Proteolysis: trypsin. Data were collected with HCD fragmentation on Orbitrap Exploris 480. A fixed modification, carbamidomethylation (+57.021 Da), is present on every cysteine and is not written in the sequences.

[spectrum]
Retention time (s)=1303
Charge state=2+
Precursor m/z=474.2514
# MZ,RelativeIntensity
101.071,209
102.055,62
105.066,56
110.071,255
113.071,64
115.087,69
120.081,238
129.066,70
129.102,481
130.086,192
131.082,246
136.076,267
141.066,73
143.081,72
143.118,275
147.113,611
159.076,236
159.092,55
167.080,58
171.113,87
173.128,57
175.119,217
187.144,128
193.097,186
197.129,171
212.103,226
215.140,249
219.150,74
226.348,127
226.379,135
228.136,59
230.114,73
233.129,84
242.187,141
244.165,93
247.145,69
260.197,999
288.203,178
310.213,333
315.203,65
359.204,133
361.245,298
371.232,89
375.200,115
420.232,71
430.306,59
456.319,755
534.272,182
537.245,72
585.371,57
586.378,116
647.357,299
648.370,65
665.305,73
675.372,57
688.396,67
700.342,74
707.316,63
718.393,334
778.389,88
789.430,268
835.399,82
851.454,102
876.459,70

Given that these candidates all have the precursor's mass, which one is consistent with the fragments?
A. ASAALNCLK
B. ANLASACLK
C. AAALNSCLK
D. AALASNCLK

The answer is ASAALNCLK, option A. In terms of matched b and y ions, the counts are 10 for A, 4 for B, 5 for C and 6 for D.

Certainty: high
Annotation: 129.102 (y1-H2O), 130.086 (y1-NH3), 131.082 (a2), 141.066 (b2-H2O), 147.113 (y1), 159.076 (b2), 212.103 (b3-H2O), 230.114 (b3), 242.187 (y2-H2O), 260.197 (y2), 420.232 (y3), 534.272 (y4), 647.357 (y5), 718.393 (y6), 789.430 (y7), 876.459 (y8)